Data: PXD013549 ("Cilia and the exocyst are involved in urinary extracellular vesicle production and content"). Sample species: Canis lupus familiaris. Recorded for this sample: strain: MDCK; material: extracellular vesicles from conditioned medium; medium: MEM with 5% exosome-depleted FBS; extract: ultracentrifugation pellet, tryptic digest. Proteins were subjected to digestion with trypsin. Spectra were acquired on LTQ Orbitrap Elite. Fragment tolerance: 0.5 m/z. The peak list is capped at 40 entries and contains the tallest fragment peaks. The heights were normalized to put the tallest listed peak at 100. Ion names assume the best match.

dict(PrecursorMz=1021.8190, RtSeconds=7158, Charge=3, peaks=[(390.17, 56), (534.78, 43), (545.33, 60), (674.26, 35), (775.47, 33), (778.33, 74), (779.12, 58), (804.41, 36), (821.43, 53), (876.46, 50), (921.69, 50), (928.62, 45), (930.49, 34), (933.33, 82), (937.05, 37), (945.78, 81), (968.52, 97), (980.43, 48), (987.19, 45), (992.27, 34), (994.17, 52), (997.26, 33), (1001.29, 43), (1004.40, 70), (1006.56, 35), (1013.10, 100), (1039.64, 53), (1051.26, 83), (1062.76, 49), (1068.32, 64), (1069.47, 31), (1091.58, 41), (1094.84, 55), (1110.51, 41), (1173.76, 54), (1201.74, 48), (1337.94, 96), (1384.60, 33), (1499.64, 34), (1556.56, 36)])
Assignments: y3 (390.17); y7 (804.41); y8 (933.33); y9 (1004.40); y10 (1091.58); y17^2 (945.78); y19^2 (1051.26); y20^2 (1094.84); y22^2 (1201.74); b6 (775.47); b7 (876.46); b17^2 (987.19); b24^2 (1337.94)
Assignment: (cam)-VLDNYLTSPLPEEVDETSAEDEGISQR
Confidence in the match: 35%
Also possible: another sequence or form, probability 65%